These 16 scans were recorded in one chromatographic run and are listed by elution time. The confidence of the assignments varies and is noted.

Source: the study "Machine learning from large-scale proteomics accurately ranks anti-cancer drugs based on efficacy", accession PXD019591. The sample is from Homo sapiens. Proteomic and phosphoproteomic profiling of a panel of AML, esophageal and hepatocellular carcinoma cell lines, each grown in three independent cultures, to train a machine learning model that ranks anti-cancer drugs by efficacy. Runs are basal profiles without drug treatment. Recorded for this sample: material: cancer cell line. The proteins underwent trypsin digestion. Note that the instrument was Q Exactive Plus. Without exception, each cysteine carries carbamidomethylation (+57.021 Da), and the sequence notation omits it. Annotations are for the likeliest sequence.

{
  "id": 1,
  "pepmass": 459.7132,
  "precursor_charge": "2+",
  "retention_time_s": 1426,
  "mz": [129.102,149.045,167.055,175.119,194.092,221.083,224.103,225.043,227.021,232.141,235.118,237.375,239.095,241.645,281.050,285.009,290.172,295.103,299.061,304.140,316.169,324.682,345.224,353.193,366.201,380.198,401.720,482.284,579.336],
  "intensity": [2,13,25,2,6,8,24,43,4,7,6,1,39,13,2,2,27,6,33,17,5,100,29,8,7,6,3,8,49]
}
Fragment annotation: 175.119 = y1, 232.141 = y2, 235.118 = internal-PH, 241.645 = y4++, 290.172 = y5++, 324.682 = y6-H3PO4++, 345.224 = y3, 482.284 = y4, 579.336 = y5
Candidate: ATS[Phospho]PHLGR (0.98)

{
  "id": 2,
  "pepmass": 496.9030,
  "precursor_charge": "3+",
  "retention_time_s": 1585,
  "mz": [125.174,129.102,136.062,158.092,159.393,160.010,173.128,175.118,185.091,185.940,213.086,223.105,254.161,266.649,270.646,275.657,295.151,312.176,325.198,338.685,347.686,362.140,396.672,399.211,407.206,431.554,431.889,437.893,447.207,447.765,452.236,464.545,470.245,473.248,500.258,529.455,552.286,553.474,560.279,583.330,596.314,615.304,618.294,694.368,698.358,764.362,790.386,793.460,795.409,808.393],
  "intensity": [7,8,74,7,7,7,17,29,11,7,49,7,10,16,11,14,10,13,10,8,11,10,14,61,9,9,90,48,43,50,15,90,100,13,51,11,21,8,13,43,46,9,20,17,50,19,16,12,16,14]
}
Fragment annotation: 158.092 = y1-NH3, 175.118 = y1, 254.161 = b2, 295.151 = y2-NH3, 312.176 = y2, 325.198 = b3, 399.211 = y3, 452.236 = y4-H2O, 470.245 = y4, 583.330 = y5, 596.314 = b6-H3PO4, 698.358 = y6, 795.409 = y7, 808.393 = b8-H3PO4
Candidate: RPATST[Phospho]PDLASHR (0.40); else RPATS[Phospho]TPDLASHR (0.35); else RPAT[Phospho]STPDLASHR (0.25)
The peaks do not settle the modification site.

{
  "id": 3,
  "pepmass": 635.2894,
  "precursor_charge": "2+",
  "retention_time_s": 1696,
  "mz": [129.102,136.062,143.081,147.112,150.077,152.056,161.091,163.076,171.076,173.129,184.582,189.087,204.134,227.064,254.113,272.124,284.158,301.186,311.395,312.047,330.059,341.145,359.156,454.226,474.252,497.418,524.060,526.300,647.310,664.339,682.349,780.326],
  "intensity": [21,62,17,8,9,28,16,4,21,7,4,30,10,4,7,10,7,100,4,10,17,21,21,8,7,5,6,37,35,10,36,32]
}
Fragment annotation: 129.102 = y1-H2O, 147.112 = y1, 161.091 = a2, 171.076 = b2-H2O, 189.087 = b2, 204.134 = y2, 272.124 = b3-H2O, 284.158 = y3-NH3, 301.186 = y3, 359.156 = b4-H2O, 526.300 = y5, 682.349 = y7-H3PO4, 780.326 = y7
Candidate: STTSISS[Phospho]PQPGK (0.75); else STTSIS[Phospho]SPQPGK (0.20)
The peaks do not settle the modification site.

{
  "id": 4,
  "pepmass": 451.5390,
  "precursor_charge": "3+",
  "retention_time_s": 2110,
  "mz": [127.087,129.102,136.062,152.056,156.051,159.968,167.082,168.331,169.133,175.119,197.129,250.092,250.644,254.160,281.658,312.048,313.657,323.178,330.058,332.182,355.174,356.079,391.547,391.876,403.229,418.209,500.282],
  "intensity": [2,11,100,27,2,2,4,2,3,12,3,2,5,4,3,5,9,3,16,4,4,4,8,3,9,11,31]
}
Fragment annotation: 175.119 = y1, 250.644 = y4++, 254.160 = b2, 323.178 = b3-H2O, 403.229 = y3, 500.282 = y4
Candidate: RPSM[Oxidation]S[Phospho]PTPLDR (0.60); else RPSM[Oxidation]SPT[Phospho]PLDR (0.20); else RPS[Phospho]M[Oxidation]SPTPLDR (0.10)
The peaks do not settle the modification site.

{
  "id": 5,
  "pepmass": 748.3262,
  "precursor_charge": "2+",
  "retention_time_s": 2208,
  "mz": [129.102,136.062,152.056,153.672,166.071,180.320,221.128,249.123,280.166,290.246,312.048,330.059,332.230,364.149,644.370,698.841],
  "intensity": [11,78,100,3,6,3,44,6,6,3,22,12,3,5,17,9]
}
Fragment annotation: 129.102 = y1-H2O, 221.128 = a2, 249.123 = b2, 332.230 = y3, 364.149 = b3, 644.370 = y6
Candidate: TFDSSFS[Phospho]PNTGKK (0.50); else TFDSS[Phospho]FSPNTGKK (0.15); else TFDS[Phospho]SFSPNTGKK (0.15)
The peaks do not settle the modification site.

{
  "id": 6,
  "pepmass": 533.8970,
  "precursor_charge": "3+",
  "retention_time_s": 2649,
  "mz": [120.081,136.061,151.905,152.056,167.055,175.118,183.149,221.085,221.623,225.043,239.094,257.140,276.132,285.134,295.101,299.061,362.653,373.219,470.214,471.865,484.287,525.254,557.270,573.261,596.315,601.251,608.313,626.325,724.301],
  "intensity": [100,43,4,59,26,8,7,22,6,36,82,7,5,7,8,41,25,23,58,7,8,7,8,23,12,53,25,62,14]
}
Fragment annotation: 120.081 = immonium F, 175.118 = y1, 221.623 = y4-H3PO4++, 257.140 = a2, 276.132 = internal-FQ, 285.134 = b2, 362.653 = y6++, 373.219 = y3, 470.214 = b4, 573.261 = a5, 601.251 = b5, 626.325 = y6-H3PO4, 724.301 = y6
Candidate: HFNAMFQPSS[Phospho]PTR (0.80); else HFNAMFQPS[Phospho]SPTR (0.15)
The peaks do not settle the modification site.

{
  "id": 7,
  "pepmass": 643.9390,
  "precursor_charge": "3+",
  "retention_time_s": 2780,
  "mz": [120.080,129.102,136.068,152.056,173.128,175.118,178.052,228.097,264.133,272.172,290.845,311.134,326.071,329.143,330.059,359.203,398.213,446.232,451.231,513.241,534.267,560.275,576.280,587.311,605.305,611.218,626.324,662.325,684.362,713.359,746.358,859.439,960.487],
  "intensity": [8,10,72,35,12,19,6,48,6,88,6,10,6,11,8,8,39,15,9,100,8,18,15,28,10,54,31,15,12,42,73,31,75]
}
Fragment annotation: 175.118 = y1, 359.203 = y3, 446.232 = y4, 560.275 = y5, 746.358 = y6, 859.439 = y7, 960.487 = y8
Candidate: RLS[Phospho]KS[Phospho]S[Phospho]ATLWNSPSR (0.80); else RLSKS[Phospho]S[Phospho]AT[Phospho]LWNSPSR (0.05)
The peaks do not settle the modification site.

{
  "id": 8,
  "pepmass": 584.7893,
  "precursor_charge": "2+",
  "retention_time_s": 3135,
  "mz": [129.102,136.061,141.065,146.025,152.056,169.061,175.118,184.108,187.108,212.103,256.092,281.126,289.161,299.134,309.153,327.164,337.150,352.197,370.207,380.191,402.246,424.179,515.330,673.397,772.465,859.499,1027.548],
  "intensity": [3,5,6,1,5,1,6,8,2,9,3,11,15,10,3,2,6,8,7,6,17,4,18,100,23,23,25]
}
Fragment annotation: 141.065 = b2-H3PO4, 175.118 = y1, 187.108 = internal-SV, 212.103 = b3-H3PO4, 289.161 = y3, 299.134 = b4-H3PO4, 402.246 = y4, 515.330 = y5, 673.397 = y7, 772.465 = y8, 859.499 = y9
Candidate: AS[Phospho]ASVSALIGGR (0.99)

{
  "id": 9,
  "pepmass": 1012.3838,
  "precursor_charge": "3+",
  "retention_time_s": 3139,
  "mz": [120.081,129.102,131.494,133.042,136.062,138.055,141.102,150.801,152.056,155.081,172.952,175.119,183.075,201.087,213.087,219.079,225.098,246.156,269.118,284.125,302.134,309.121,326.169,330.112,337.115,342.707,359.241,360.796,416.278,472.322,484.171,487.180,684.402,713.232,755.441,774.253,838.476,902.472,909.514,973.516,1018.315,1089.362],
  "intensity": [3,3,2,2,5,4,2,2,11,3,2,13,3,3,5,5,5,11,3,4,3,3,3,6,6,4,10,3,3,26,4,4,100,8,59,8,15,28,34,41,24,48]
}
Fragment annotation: 133.042 = immonium C(cam), 175.119 = y1, 183.075 = internal-EA-H2O, 201.087 = internal-EA, 213.087 = internal-PD, 219.079 = internal-SM, 225.098 = b2, 246.156 = y2, 284.125 = internal-APD, 302.134 = internal-TEA, 326.169 = internal-PDI, 330.112 = b6++, 342.707 = y6++, 359.241 = y3, 472.322 = y4, 487.180 = b4, 684.402 = y6, 755.441 = y7, 774.253 = b7, 838.476 = y8-CH4SO, 902.472 = y8, 909.514 = y9-CH4SO, 973.516 = y9, 1018.315 = b9, 1089.362 = b10
Candidate: HSMMGDDEDACS[Phospho]DTEATEAM[Oxidation]APDILAR (0.40); else HSMMGDDEDACSDT[Phospho]EATEAM[Oxidation]APDILAR (0.35); else HSMMGDDEDACSDTEAT[Phospho]EAM[Oxidation]APDILAR (0.20)
The peaks do not settle the modification site.

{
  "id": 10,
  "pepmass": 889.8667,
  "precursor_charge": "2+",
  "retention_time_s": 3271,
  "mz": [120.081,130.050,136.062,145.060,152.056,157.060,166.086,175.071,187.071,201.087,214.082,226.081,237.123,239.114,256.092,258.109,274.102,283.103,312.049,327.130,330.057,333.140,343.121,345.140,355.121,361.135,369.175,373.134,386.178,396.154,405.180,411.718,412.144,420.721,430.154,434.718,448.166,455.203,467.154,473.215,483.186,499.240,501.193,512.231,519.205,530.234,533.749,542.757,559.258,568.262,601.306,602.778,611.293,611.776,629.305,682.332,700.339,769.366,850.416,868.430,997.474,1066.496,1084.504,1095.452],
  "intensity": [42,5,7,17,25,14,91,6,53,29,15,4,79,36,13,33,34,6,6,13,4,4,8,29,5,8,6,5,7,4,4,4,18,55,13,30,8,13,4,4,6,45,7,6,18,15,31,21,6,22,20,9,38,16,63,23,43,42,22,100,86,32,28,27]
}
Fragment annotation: 120.081 = immonium F, 145.060 = internal-SG, 157.060 = internal-SS-H2O, 166.086 = y1, 175.071 = internal-SS, 187.071 = internal-GE, 201.087 = internal-EA, 237.123 = y2, 239.114 = b2, 256.092 = internal-SGE-H2O, 258.109 = internal-GEA, 274.102 = internal-SGE, 345.140 = internal-SGEA, 361.135 = internal-SSGE, 386.178 = b3, 405.180 = y4-H2O, 434.718 = b9-H3PO4++, 455.203 = b4-H2O, 467.154 = internal-AS[Phospho]VE, 473.215 = b4, 499.240 = b10-H3PO4++, 512.231 = b5-H2O, 530.234 = b5, 542.757 = b11-H3PO4++, 601.306 = a6, 611.293 = b6-H2O, 629.305 = b6, 682.332 = b7-H2O, 700.339 = b7, 769.366 = b8-H3PO4, 868.430 = b9-H3PO4, 997.474 = b10-H3PO4, 1084.504 = b11-H3PO4, 1095.452 = b10
Candidate: HTFSGVAS[Phospho]VESSSGEAF (0.99)

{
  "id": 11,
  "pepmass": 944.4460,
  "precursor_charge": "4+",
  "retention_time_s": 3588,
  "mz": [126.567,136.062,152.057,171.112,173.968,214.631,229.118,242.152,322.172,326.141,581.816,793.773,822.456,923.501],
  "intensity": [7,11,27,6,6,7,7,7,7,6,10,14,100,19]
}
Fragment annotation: no ion series assigned
Candidate: unassigned

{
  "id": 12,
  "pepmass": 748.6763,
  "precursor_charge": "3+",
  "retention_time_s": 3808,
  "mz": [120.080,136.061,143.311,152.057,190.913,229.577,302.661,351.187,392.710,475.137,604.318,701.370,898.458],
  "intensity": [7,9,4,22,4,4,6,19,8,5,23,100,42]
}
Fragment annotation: no ion series assigned
Candidate: no peptide assigned

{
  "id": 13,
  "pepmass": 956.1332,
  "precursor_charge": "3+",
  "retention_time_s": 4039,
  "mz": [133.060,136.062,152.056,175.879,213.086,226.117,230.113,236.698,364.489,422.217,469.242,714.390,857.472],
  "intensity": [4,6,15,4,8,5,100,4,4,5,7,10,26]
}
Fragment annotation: 213.086 = b2-NH3, 226.117 = internal-QP, 230.113 = b2, 422.217 = y7++, 714.390 = y6
Candidate: TQLY[Phospho]VTAQ[Deamidated]DEDQPVLLKEMPEIPK (0.25); else TQLY[Phospho]VTAQDEDQ[Deamidated]PVLLKEMPEIPK (0.25)

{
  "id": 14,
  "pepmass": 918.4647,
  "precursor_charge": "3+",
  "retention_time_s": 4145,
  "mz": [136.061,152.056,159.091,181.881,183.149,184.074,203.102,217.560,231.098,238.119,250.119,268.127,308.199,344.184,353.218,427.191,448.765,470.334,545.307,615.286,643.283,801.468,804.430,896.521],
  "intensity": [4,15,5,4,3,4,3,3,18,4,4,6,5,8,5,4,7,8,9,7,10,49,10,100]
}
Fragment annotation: 159.091 = immonium W, 308.199 = internal-PPL, 427.191 = internal-PSQN, 448.765 = y8++, 470.334 = y4, 801.468 = y15++, 896.521 = y8
Candidate: T[Phospho]Q[Deamidated]LWASEPGTPPLPTSLPSQNPILK (0.40)

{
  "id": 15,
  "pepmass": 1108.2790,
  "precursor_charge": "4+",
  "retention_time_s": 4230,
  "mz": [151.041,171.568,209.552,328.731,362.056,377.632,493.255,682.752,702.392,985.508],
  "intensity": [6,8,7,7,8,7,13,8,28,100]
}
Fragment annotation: 493.255 = b8++, 985.508 = b8
Candidate: HLCFGRLTCSKYLLGATEN[Deamidated]GILCCWNLLSCALEWNAK (0.45); else HLCFGRLTCSKYLLGATENGILCCWN[Deamidated]LLSCALEWNAK (0.10); else HLCFGRLTCSKYLLGATENGILCCWNLLSCALEWN[Deamidated]AK (0.05)

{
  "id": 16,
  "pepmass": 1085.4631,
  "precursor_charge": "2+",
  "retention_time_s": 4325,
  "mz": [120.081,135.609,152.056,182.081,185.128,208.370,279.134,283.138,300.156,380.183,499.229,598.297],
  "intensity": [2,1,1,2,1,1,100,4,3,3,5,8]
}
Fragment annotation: 120.081 = immonium F, 182.081 = y1, 185.128 = b2, 279.134 = y2, 283.138 = internal-PAN, 300.156 = b3, 380.183 = y3
Candidate: LADFGSASMAS[Phospho]PANSFVGTPY (0.55); else LADFGSASMASPANS[Phospho]FVGTPY (0.15); else LADFGSAS[Phospho]MASPANSFVGTPY (0.05); else LADFGS[Phospho]ASMASPANSFVGTPY (0.05)
The peaks do not settle the modification site.